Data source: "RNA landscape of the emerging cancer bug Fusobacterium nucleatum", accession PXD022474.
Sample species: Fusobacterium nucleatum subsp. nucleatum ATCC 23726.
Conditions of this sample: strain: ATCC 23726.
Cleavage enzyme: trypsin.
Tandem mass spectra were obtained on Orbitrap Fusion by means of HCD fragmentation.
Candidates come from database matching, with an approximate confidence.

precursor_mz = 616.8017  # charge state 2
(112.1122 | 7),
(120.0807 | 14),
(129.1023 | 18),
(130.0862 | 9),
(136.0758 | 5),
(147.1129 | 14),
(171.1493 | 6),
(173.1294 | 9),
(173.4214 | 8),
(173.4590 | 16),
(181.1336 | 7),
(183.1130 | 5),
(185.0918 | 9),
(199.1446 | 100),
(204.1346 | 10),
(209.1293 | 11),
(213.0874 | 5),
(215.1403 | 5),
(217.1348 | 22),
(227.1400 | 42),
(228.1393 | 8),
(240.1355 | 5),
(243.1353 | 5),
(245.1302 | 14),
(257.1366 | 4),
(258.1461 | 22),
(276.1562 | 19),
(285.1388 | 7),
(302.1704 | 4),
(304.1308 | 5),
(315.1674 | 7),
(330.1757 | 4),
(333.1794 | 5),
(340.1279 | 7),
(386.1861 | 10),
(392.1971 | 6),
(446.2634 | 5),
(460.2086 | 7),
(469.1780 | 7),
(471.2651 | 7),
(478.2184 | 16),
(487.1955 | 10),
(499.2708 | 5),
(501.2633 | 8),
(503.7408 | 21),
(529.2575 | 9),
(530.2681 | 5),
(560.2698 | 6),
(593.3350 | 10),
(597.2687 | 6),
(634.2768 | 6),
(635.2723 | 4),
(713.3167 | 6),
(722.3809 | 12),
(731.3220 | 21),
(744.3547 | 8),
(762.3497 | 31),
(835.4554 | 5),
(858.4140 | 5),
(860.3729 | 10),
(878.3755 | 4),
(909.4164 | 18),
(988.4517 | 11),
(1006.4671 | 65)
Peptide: [Delta:H(2)C(2)]-LSPFFHSDEK
Posterior probability: 0.80
Observed mass: 1231.589 Da
Explained peaks:
m/z 112.1122: a1
m/z 120.0807: imm. F
m/z 129.1023: y1-H2O
m/z 130.0862: y1-NH3
m/z 147.1129: y1
m/z 185.0918: internal-SP
m/z 199.1446: a2
m/z 209.1293: b2-H2O
m/z 217.1348: internal-PF-CO
m/z 227.1400: b2
m/z 245.1302: internal-PF
m/z 258.1461: y2-H2O
m/z 276.1562: y2
m/z 285.1388: internal-FH
m/z 340.1279: internal-HSD
m/z 392.1971: internal-PFF
m/z 460.2086: y4-H2O
m/z 471.2651: b4
m/z 478.2184: y4
m/z 487.1955: internal-FHSD
m/z 503.7408: y8^2+
m/z 529.2575: internal-PFFH
m/z 597.2687: y5-H2O
m/z 731.3220: internal-PFFHSD
m/z 762.3497: y6
m/z 909.4164: y7
m/z 988.4517: y8-H2O
m/z 1006.4671: y8